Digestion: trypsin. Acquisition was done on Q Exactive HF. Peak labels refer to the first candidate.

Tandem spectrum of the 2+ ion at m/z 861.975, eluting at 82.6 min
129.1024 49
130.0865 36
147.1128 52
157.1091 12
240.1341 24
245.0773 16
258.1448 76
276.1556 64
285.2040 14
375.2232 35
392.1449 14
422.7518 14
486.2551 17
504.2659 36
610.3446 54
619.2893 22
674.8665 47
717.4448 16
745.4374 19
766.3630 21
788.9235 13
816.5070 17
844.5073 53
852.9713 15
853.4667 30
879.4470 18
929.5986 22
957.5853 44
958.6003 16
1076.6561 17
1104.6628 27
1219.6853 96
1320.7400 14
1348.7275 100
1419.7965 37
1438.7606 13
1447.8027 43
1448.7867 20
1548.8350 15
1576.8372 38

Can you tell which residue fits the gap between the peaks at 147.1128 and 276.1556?
Subtraction gives 129.0428, which matches the residue mass of glutamate (E) (129.0426).

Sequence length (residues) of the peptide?
14 residues.

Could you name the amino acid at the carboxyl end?
Lysine (K)

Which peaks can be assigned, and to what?
y1 147.1128, y2 276.1556, y3 375.2232, y4 504.2659, y5 619.2893, y6 766.3630, y7 879.4470, y12 1438.7606, b2 285.2040, b6 745.4374, b7 844.5073, b7²⁺ 422.7518, b8 957.5853, b9 1104.6628, b10 1219.6853, b10²⁺ 610.3446, b11 1348.7275, b11²⁺ 674.8665, b12 1447.8027, b13 1576.8372, b13²⁺ 788.9235, y1-H2O 129.1024, y1-NH3 130.0865, y2-H2O 258.1448, y4-H2O 486.2551, y13-H2O 1548.8350, a6 717.4448, a7 816.5070, a8 929.5986, a9 1076.6561, a11 1320.7400, a12 1419.7965, precursor-H2O²⁺ 852.9713, precursor-NH3²⁺ 853.4667, int. DE 245.0773, int. FDE 392.1449

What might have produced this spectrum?
RKPYSIVLFDEVEK [99%]

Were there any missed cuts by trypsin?
1 left uncut: after R1.

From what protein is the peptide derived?
Chaperone protein ClpB (clpA, A0AAI8MLV8), residues 670 to 683.